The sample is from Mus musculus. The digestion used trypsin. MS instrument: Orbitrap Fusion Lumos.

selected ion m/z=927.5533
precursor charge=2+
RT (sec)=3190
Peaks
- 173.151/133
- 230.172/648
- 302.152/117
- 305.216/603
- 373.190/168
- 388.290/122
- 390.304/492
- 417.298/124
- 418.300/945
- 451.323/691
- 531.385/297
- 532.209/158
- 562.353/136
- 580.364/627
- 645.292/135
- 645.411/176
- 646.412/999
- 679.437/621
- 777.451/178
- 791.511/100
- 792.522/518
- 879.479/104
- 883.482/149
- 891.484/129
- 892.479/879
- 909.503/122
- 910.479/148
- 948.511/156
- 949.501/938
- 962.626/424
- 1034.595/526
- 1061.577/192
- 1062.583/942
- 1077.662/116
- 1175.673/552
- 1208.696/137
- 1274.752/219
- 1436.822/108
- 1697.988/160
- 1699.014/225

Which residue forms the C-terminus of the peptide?
That is lysine (K).

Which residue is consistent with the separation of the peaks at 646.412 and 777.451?
Measured gap 131.039 versus residue mass 131.040: a match to methionine (M).

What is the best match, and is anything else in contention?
{"(+304.21)-LLDMDGIIVEK(+304.21)": "confident, 99%"}

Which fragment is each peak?
305.216  tag ion
390.304  a1
418.300  b1
451.323  y1
531.385  b2
562.353  y2-18
580.364  y2
646.412  b3
679.437  y3
777.451  b4
792.522  y4
892.479  b5
949.501  b6
962.626  y6
1034.595  a7
1062.583  b7
1077.662  y7
1175.673  b8
1208.696  y8
1274.752  b9
1436.822  y10

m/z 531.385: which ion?
The peak at m/z 531.385 comes from b2, that is, the first 2 residues (LL), charge 1+.

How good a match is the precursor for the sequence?
The error is +4.9 ppm relative to the theoretical m/z of 927.5487.

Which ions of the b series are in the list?
b1, b2, b3, b4, b5, b6, b7, b8 and b9.

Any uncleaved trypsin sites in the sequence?
None were missed.